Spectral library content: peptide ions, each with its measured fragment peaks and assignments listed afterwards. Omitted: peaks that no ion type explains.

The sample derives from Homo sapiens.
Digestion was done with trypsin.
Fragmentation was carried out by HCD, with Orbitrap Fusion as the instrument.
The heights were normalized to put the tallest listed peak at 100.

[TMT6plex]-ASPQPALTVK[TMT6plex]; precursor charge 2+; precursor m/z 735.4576
169.10: 11 (int. PA)
198.12: 6 (int. PQ-CO)
226.12: 18 (int. PQ)
230.17: 100 (intact tag)
273.21: 27 (a1)
282.18: 8 (int. PAL)
301.21: 60 (b1)
360.24: 25 (a2)
370.23: 8 (b2-H2O)
376.27: 58 (y1)
388.24: 71 (b2)
394.20: 4 (int. PQPA)
429.28: 5 (y6²⁺)
475.34: 27 (y2)
507.29: 5 (int. PQPAL)
576.39: 41 (y3)
585.36: 31 (y9²⁺)
613.35: 51 (b4)
689.48: 21 (y4)
726.45: 10 (precursor-H2O²⁺)
753.44: 7 (a6)
760.51: 7 (y5)
781.44: 16 (b6)
857.56: 93 (y6)
894.53: 14 (b7)
968.60: 7 (y7-NH3)
995.57: 12 (b8)
1082.67: 29 (y8)
1151.70: 4 (y9-H2O)
1169.71: 15 (y9)
Reliability: almost certain